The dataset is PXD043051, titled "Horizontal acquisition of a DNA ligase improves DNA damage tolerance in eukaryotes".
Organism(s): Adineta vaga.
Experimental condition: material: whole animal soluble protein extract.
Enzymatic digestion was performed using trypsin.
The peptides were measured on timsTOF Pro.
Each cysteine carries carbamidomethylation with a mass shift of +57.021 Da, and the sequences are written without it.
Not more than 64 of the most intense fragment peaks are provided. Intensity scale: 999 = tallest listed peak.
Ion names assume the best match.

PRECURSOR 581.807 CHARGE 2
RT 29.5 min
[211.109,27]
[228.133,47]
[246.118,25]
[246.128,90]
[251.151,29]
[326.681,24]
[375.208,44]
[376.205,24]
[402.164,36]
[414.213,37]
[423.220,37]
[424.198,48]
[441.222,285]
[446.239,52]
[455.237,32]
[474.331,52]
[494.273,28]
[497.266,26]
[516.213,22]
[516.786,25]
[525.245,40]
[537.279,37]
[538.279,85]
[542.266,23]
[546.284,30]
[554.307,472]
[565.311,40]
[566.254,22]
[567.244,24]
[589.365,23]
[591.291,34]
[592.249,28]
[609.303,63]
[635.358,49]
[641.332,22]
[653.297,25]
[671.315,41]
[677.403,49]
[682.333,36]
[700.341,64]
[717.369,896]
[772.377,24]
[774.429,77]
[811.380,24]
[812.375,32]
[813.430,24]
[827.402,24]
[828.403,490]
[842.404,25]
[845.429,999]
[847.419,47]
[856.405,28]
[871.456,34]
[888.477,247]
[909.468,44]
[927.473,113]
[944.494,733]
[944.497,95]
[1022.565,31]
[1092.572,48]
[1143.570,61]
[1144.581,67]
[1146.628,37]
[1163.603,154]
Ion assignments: y3 (441.22); y4 (554.31); y5 (717.37); y6 (845.43); y6++ (423.22); y7 (944.49); y8++ (546.28); b4 (446.24); b5 (609.30); y3-NH3 (424.20); y4-NH3 (537.28); y5-NH3 (700.34); y6-H2O (827.40); y6-NH3 (828.40); y6-H2O++ (414.21); y7-NH3 (927.47); b5-H2O (591.29); int VQ (228.13); int LH (251.15)
Best candidate: AFVQYLHER [99%]
Modifications: none; Elemental formula: C54H79N15O14; Monoisotopic mass: 1161.5931 Da; Matched intensity: 69%; Bond coverage: 6 of 8; Measured neutral mass: 1161.599 Da; Stretches of unproven order: H7-R9